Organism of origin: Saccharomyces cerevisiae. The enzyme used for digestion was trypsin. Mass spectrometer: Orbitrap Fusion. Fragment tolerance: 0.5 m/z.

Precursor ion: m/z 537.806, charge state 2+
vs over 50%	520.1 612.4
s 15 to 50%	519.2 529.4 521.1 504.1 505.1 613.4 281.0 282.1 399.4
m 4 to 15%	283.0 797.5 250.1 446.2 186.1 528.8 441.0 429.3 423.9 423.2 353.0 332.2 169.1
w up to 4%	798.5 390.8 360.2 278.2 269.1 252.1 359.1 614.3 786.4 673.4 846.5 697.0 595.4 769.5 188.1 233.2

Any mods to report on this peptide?
Yes, carbamidomethylation on K3.

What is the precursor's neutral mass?
Result 1073.597 Da; calc: (m/z − 1.00728) × 2.

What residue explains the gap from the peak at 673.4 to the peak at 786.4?
The residue mass of leucine or isoleucine (L/I) is 113.1, which matches the gap of 113.0.

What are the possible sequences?
#1 NYK[Carbamidomethyl]PLINR	strong, 90%

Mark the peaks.
250.1	a(2)
278.2	b(2)
281.0	b(4)++
399.4	y(6)++
446.2	b(3)-NH3
528.8	precursor-H2O++
612.4	y(5)
613.4	y(5) 13C
673.4	b(5)
786.4	b(6)
797.5	y(6)
798.5	y(6) 13C

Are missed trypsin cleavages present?
No site was missed.

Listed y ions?
y5 and y6.